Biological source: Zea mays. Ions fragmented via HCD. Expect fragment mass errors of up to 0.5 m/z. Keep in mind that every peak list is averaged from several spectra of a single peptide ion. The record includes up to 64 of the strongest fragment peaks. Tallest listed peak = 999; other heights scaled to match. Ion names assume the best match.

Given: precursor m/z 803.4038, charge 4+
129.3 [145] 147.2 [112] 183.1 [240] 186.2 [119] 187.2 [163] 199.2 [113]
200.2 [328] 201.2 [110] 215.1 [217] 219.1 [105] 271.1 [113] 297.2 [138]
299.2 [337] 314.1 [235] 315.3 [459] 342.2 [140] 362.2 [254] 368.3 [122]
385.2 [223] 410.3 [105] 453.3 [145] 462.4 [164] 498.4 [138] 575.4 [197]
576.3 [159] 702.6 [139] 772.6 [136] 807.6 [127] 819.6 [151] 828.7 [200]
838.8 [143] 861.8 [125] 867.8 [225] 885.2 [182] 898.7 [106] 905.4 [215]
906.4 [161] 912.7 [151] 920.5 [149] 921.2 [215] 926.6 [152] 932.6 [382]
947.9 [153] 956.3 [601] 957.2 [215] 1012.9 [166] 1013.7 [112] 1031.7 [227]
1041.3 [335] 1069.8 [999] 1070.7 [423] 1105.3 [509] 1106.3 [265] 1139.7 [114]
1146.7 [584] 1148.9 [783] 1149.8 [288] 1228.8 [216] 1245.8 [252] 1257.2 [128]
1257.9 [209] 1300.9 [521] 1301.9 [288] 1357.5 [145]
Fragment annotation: y1+ 147.2, b2+ 200.2, b3-NH3+ or y3-H2O+ 297.2, b3+ 314.1, y3+ 315.3, b4-NH3+ 368.3, b4+ 385.2, y4+ 462.4, b5+ 498.4, y5+ 575.4, y13++ 828.7, y24+++ 867.8, y14++ 885.2, y25+++ 905.4, y15++ 920.5, y16++ 956.3, y17++ 1012.9, y18++ or b21++ 1041.3, y19++ 1069.8, y20++ 1105.3, y21-H2O++ 1139.7, y21++ 1148.9, y22++ 1228.8, y10+ 1245.8, y23++ 1257.2, y24++ 1300.9, y25++ 1357.5
Candidate: AQNALLSGC[Carbamidomethyl]SAGGLAAILHC[Carbamidomethyl]DRFHDLFPAK
Estimated confidence: 0.99
Alternatives: n/a
Modified residues: carbamidomethylation on C9 and carbamidomethylation on C20; Bond coverage: 20 of 29; Order not fixed by the main ion series: A1-Q2, L18-C20, D21-D25, P28-A29